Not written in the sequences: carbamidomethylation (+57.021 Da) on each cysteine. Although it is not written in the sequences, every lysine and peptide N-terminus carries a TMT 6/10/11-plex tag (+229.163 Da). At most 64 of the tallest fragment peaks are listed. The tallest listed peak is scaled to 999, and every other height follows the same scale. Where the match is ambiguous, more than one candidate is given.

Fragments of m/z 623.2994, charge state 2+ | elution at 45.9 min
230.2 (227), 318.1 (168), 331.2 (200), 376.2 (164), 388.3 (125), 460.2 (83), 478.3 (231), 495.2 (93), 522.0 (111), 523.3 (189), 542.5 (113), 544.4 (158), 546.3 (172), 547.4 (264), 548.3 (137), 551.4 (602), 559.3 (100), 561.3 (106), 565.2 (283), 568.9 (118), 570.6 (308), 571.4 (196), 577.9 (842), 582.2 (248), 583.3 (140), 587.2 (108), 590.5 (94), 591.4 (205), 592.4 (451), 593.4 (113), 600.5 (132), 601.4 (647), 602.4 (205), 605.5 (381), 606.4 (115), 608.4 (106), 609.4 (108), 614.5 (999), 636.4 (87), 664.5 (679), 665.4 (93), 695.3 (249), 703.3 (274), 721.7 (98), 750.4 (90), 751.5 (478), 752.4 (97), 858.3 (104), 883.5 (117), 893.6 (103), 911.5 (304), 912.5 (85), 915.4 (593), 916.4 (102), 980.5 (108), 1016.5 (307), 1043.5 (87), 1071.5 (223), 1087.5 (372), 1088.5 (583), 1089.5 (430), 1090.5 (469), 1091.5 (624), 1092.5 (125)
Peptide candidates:
#1 TGYLSCCR (very strong, 99%)
Modifications: only the fixed ones
Molecular formula: C48[13C]4H85N14[15N]O16S2
Calculated monoisotopic mass: 1244.5845 Da
Share of listed intensity explained: 39%
Bonds covered: 7 of 7
Observed mass: 1244.584 Da
Order taken from the database: none
Labelled peaks:
* 331.2 = b1
* 388.3 = b2
* 495.2 = y3
* 523.3 = a3
* 551.4 = b3
* 565.2 = y4-NH3
* 582.2 = y4
* 614.5 = p-H2O(2+)
* 636.4 = a4
* 664.5 = b4
* 665.4 = b4 M+1
* 695.3 = y5
* 751.5 = b5
* 752.4 = b5 M+1
* 858.3 = y6
* 883.5 = a6
* 893.6 = b6-H2O
* 911.5 = b6
* 912.5 = b6 M+1
* 915.4 = y7
* 916.4 = y7 M+1
* 1043.5 = a7
* 1071.5 = b7

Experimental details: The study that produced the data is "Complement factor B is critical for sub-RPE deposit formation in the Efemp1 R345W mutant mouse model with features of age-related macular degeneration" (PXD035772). Source organism: Mus musculus. Digestion was done with trypsin. Fragmentation was carried out by CID, with Orbitrap Fusion Lumos as the instrument. MS2 resolution: low (0.5 m/z tolerance).